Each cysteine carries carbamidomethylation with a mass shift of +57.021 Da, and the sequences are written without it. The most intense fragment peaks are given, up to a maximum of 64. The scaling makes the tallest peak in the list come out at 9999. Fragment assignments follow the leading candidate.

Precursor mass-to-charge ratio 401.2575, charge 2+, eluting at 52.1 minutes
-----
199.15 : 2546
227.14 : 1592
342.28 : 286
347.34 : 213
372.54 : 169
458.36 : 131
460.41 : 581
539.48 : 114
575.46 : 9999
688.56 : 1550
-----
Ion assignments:
y3 +SLK	347.34
y4 +L	460.41
y5 +D	575.46
y6 +I	688.56
b2 +LI	227.14
b3 +D	342.28
a2	199.15
Likeliest peptide: LIDLSLK [0.30]; alternatively ILDLSLK [0.30]; alternatively LLDLSLK [0.30]
Precursor neutral mass: 800.500 Da

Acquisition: The peptides come from proteins digested with trypsin. The fragment scans are low resolution (about ±0.5 m/z).